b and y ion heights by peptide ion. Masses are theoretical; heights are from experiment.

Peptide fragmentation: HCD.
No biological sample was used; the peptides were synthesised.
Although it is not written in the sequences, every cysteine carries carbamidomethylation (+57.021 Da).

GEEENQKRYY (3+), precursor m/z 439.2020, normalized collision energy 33
BEGIN PEAKS
182.081(27) [y(1)]
187.071(56) [b(2)]
315.174(4) [y(4)^2+]
345.145(19) [y(2)]
379.203(10) [y(5)^2+]
436.225(51) [y(6)^2+]
500.746(38) [y(7)^2+]
501.246(100) [y(3)]
565.267(80) [y(8)^2+]
629.341(80) [y(4)]
629.789(4) [y(9)^2+]
757.399(44) [y(5)]
871.442(51) [y(6)]
1000.485(5) [y(7)]
END PEAKS

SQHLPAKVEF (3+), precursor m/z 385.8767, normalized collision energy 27
BEGIN PEAKS
166.086(53) [y(1)]
177.082(3) [b(3)^2+]
216.098(7) [b(2)]
233.624(2) [b(4)^2+]
282.150(3) [b(5)^2+]
295.129(2) [y(2)]
317.669(1) [b(6)^2+]
345.695(44) [y(6)^2+]
353.157(100) [b(3)]
381.716(5) [b(7)^2+]
394.197(3) [y(3)]
402.237(1) [y(7)^2+]
431.251(8) [b(8)^2+]
466.241(42) [b(4)]
470.766(5) [y(8)^2+]
495.772(10) [b(9)^2+]
522.292(18) [y(4)]
534.795(1) [y(9)^2+]
563.294(1) [b(5)]
593.329(29) [y(5)]
634.331(14) [b(6)]
690.382(51) [y(6)]
762.426(3) [b(7)]
803.466(6) [y(7)]
END PEAKS

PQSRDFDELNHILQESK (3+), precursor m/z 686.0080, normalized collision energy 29
BEGIN PEAKS
147.113(40) [y(1)]
226.119(10) [b(2)]
234.145(83) [y(2)]
292.643(3) [b(5)^2+]
363.187(11) [y(3)]
423.691(15) [b(7)^2+]
427.740(35) [y(7)^2+]
469.252(3) [b(4)]
484.762(19) [y(8)^2+]
488.212(27) [b(8)^2+]
491.246(15) [y(4)]
541.304(8) [y(9)^2+]
544.754(14) [b(9)^2+]
584.279(9) [b(5)]
601.775(16) [b(10)^2+]
604.330(64) [y(5)]
605.825(19) [y(10)^2+]
670.305(100) [b(11)^2+]
717.414(47) [y(6)]
726.847(49) [b(12)^2+]
736.873(3) [y(12)^2+]
783.389(31) [b(13)^2+]
846.374(50) [b(7)]
847.418(39) [b(14)^2+]
854.473(27) [y(7)]
911.940(47) [b(15)^2+]
915.953(9) [y(15)^2+]
955.456(11) [b(16)^2+]
968.516(22) [y(8)]
975.417(30) [b(8)]
979.982(6) [y(16)^2+]
1088.501(20) [b(9)]
1202.544(53) [b(10)]
1339.603(3) [b(11)]
END PEAKS

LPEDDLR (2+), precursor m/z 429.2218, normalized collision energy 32
BEGIN PEAKS
175.119(55) [y(1)]
211.144(5) [b(2)]
288.203(39) [y(2)]
372.680(100) [y(6)^2+]
403.230(18) [y(3)]
518.257(44) [y(4)]
570.241(2) [b(5)]
647.299(79) [y(5)]
744.352(41) [y(6)]
END PEAKS

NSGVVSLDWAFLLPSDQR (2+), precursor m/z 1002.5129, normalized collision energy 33
BEGIN PEAKS
175.119(6) [y(1)]
202.082(33) [b(2)]
259.104(39) [b(3)]
303.178(64) [y(2)]
358.172(39) [b(4)]
418.204(2) [y(3)]
457.241(8) [b(5)]
505.237(2) [y(4)]
544.273(3) [b(6)]
602.289(100) [y(5)]
657.357(1) [b(7)]
715.373(34) [y(6)]
772.384(3) [b(8)]
828.457(19) [y(7)]
975.526(26) [y(8)]
1029.500(3) [b(10)]
1046.563(22) [y(9)]
1176.568(1) [b(11)]
1232.642(18) [y(10)]
1289.652(1) [b(12)]
1347.669(18) [y(11)]
1460.753(6) [y(12)]
1547.785(13) [y(13)]
1646.854(6) [y(14)]
END PEAKS

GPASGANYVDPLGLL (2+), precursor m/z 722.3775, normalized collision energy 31
BEGIN PEAKS
132.102(25) [y(1)]
155.081(7) [b(2)]
226.119(8) [b(3)]
245.186(41) [y(2)]
302.207(12) [y(3)]
313.151(9) [b(4)]
370.172(3) [b(5)]
441.209(8) [b(6)]
512.344(40) [y(5)]
555.252(6) [b(7)]
627.371(11) [y(6)]
718.315(16) [b(8)]
817.384(22) [b(9)]
932.411(100) [b(10)]
1029.464(7) [b(11)]
1142.548(19) [b(12)]
1199.569(99) [b(13)]
1312.653(5) [b(14)]
END PEAKS

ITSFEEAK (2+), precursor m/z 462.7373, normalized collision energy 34
BEGIN PEAKS
147.113(27) [y(1)]
215.139(29) [b(2)]
218.150(49) [y(2)]
347.193(28) [y(3)]
476.235(25) [y(4)]
623.304(28) [y(5)]
710.336(100) [y(6)]
811.383(86) [y(7)]
END PEAKS

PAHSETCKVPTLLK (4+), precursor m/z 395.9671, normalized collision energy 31
BEGIN PEAKS
147.113(38) [y(1)]
153.582(10) [b(3)^2+]
187.144(6) [y(3)^2+]
260.197(31) [y(2)]
261.619(21) [b(5)^2+]
286.194(36) [y(5)^2+]
304.473(9) [b(8)^3+]
306.156(24) [b(3)]
337.496(11) [b(9)^3+]
373.281(21) [y(3)]
456.206(13) [b(8)^2+]
474.329(27) [y(4)]
505.740(8) [b(9)^2+]
522.231(14) [b(5)]
571.381(100) [y(5)]
623.278(14) [b(6)]
783.309(23) [b(7)]
END PEAKS